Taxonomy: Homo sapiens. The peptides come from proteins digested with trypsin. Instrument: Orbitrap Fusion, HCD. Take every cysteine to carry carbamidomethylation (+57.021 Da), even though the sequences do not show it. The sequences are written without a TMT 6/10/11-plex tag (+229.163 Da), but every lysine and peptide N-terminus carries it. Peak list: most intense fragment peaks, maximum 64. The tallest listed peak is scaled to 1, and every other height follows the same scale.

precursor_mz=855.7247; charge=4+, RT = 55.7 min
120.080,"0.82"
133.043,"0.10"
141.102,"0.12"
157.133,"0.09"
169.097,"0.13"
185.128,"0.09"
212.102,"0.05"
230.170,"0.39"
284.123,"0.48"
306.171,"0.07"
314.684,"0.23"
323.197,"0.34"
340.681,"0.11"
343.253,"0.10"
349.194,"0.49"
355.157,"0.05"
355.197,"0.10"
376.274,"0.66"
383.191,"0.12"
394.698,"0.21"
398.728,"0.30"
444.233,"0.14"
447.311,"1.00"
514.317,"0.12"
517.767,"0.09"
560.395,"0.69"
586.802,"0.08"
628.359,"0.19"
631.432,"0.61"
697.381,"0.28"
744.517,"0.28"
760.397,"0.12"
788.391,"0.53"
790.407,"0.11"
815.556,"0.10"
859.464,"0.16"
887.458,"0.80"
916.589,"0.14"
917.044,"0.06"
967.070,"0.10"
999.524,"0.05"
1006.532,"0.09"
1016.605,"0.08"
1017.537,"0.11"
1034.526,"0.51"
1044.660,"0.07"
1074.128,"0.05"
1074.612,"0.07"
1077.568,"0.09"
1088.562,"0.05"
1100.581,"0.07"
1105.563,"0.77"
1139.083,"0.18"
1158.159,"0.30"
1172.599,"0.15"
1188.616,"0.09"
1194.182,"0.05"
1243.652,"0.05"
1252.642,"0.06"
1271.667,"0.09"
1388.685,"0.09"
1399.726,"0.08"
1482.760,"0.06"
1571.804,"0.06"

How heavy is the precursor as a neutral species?
In daltons, 3418.870, from (m/z − 1.00728) × 4.

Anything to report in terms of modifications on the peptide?
Nope.

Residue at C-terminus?
Lysine (K).

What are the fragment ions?
120.080 (imm(F)) | 133.043 (imm(C(cam))) | 141.102 (AP-CO internal) | 157.133 (AL-CO internal) | 169.097 (AP internal) | 185.128 (AL internal) | 230.170 (tag ion) | 284.123 (PAD internal) | 343.253 (b1) | 376.274 (y1) | 383.191 (PADV internal) | 447.311 (y2) | 514.317 (b3) | 560.395 (y3) | 628.359 (b4) | 631.432 (y4) | 744.517 (y5) | 760.397 (a5) | 788.391 (b5) | 815.556 (y6) | 859.464 (a6) | 887.458 (b6) | 967.070 (y14++) | 1006.532 (a7) | 1016.605 (y15++) | 1034.526 (b7) | 1044.660 (y8) | 1077.568 (a8) | 1105.563 (b8) | 1139.083 (b17++) | 1158.159 (y18++) | 1188.616 (b18++) | 1252.642 (b19++) | 1388.685 (b11)

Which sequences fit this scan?
LGNNCVFAPADVTSEKDVQTALALAK
Reliability: 99%

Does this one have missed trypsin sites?
Cleavage did not occur after K16; the total is 1.